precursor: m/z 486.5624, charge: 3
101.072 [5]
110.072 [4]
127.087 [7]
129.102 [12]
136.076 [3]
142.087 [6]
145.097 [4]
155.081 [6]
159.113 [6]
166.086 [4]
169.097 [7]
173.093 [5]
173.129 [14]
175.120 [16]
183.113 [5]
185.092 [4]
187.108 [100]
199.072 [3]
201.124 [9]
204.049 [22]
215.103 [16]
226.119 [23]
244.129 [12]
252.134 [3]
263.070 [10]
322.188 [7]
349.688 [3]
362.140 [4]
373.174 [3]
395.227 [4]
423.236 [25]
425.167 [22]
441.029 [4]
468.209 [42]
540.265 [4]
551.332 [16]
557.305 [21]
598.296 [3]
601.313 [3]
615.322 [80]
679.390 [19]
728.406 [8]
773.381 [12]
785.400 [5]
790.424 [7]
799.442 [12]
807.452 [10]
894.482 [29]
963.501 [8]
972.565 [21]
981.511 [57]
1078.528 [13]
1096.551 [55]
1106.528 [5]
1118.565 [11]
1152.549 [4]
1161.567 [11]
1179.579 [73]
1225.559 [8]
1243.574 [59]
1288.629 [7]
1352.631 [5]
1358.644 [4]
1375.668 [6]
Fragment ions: 175.12 is y1 +R, 322.19 is y2 +F, 423.24 is y3 +T, 551.33 is y4 +K, 679.39 is y5 +Q, 807.45 is y6 +Q, 894.48 is y7 +S, 981.51 is y8 +S, 1096.55 is y9 +D, 1243.57 is y10 +M[Oxidation], 215.10 is b2 +DV, 362.14 is b3 +M[Oxidation], 790.42 is y6-NH3, 395.23 is y6-H2O 2+, 963.50 is y8-H2O, 1078.53 is y9-H2O, 540.27 is y9-NH3 2+, 1179.58 is y10-CH4SO, 1225.56 is y10-H2O, 187.11 is a2, 263.07 is internal-M[Oxidation]D, 101.07 is immonium Q
Interpretation: DVM[Oxidation]DSSQQKTFR, 99%
Mods: oxidation on M3 | Formula: C59H96N18O23S | Error: +2.6 ppm | Share of listed intensity explained: 55% | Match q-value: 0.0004 | Protein match: WD repeat and HMG-box DNA-binding protein 1 (WDHD1, O75717) | Order not fixed by the main ion series: D1-V2

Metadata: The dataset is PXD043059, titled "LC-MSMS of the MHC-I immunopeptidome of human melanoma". Sample species: Homo sapiens. The sample: extract: MHC class I immunoprecipitated peptides. The workflow contained no protease digestion step. Recorded on orbitrap.